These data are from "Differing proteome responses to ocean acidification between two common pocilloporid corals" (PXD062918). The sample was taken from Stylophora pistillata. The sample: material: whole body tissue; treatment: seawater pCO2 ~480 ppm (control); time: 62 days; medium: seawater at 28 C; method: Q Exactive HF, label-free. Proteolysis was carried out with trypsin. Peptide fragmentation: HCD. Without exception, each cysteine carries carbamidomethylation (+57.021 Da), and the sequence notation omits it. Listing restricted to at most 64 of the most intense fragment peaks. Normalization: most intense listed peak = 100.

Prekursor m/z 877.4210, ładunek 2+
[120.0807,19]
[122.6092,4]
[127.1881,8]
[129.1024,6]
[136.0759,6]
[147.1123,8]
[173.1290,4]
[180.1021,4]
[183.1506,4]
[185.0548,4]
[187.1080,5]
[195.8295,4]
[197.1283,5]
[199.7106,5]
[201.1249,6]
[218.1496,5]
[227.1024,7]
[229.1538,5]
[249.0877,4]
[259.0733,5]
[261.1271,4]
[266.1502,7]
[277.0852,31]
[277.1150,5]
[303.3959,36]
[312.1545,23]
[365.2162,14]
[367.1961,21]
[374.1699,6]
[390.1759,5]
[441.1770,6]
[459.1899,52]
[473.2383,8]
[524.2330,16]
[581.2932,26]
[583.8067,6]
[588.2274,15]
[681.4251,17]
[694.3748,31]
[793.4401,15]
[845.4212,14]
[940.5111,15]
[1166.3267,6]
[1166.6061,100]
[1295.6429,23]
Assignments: 120.0807: immonium F; 129.1024: y1-18; 147.1123: y1; 201.1249: y2-17; 218.1496: y2; 227.1024: int. EP; 249.0877: int. M[Oxidation]E-28; 259.0733: int. M[Oxidation]E-18; 261.1271: int. LM[Oxidation]; 277.0852: int. M[Oxidation]E; 277.1150: int. EF; 312.1545: b3; 365.2162: y3; 374.1699: int. PEF; 441.1770: b4-18; 459.1899: b4; 473.2383: int. PEFV; 524.2330: b5-64; 581.2932: y5; 583.8067: y10(2+); 588.2274: b5; 694.3748: y6; 793.4401: y7; 845.4212: parent-64(2+); 940.5111: y8; 1166.6061: y10; 1295.6429: y11
Best candidate: [Gln->pyro-Glu]-QSLM[Oxidation]EPEFVLTDFAK (0.99)
Modifications: cyclisation to pyroglutamate on the N-terminus and oxidation on M4; Formula: C80H120N16O26S; Monoisotopic mass: 1752.8280 Da; Mass error: -0.3 ppm; Bond coverage: 10 of 14; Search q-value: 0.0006; Protein's organism: Stylophora pistillata; Order not fixed by the main ion series: Q1-L3, P6-E7, T11-D12